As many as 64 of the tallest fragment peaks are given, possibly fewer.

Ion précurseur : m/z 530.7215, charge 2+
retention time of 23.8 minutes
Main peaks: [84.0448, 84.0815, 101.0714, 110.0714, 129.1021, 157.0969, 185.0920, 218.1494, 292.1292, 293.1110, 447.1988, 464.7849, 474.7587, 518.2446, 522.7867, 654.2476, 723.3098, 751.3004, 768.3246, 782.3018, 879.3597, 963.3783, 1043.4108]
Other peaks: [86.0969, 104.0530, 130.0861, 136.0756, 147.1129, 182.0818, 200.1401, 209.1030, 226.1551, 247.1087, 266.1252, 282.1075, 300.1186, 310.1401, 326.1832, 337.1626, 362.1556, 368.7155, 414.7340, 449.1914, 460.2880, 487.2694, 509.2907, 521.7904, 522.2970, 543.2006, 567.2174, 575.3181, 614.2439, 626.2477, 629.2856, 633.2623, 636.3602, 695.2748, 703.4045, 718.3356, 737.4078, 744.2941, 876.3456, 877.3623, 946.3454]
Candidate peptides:
#1 PSDQDAHQY - 99%
Modified residues: none | Share of listed intensity explained: 46% | Protein match: Testis-specific Y-encoded-like protein 1 (TSPYL1, Q9H0U9) | Protein's organism: Homo sapiens
Fragment ions: 963.3783 -> y8, 751.3004 -> b7, 110.0714 -> imm(H), 157.0969 -> a2, 292.1292 -> y2-H2O, 101.0714 -> imm(Q), 293.1110 -> y2-NH3, 879.3597 -> b8, 185.0920 -> b2, 447.1988 -> y3, 84.0448 -> imm(Q-NH3), 723.3098 -> a7, 136.0756 -> imm(Y), 744.2941 -> y6-NH3, 946.3454 -> y8-NH3, 876.3456 -> y7, 310.1401 -> y2, 543.2006 -> b5, 300.1186 -> b3, 614.2439 -> b6, 182.0818 -> y1, 633.2623 -> y5, 337.1626 -> internal AHQ, 282.1075 -> b3-H2O

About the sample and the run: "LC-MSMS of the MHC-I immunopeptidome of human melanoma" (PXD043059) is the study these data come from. Sampled organism(s): Homo sapiens. Sample conditions: extract: MHC class I immunoprecipitated peptides. Take into account that no protease digestion was applied to these peptides. The mass spectrometer used for acquisition was orbitrap.